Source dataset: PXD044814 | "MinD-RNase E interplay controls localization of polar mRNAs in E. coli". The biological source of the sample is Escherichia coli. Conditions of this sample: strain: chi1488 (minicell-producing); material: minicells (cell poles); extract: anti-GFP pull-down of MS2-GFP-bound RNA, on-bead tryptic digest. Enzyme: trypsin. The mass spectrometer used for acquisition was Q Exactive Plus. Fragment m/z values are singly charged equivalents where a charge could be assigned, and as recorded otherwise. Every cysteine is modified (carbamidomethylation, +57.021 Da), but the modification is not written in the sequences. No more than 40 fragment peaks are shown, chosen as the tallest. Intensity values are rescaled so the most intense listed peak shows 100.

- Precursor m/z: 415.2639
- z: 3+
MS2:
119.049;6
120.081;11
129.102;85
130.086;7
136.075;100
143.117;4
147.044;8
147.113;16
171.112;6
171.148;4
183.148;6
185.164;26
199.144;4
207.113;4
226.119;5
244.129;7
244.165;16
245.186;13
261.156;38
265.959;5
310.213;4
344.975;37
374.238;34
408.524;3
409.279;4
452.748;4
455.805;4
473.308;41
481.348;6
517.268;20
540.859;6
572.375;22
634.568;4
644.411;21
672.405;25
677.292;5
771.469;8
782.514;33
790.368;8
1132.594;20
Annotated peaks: 147.113 (y1) | 261.156 (y2) | 374.238 (y3) | 473.308 (y4) | 572.375 (y5) | 782.514 (y7) | 455.805 (y8++) | 540.859 (y10++) | 672.405 (b6) | 771.469 (b7) | 129.102 (y1-H2O) | 130.086 (y1-NH3) | 244.129 (y2-NH3) | 644.411 (a6) | 143.117 (int. GL-CO) | 171.112 (int. GL) | 171.148 (int. VV-CO) | 199.144 (int. VV) | 310.213 (int. PIV) | 409.279 (int. PIVV) | 136.075 (imm(Y))
First choice: YGLKPIVVINK
Probability correct: 99%
PTMs: none | Mass error: -0.1 ppm | Backbone bonds with an ion: 8 of 10 | Precursor neutral mass: 1242.770 Da | Specificity: one end was not made by the enzyme | Stretches of unproven order: G2-L3, P5-I6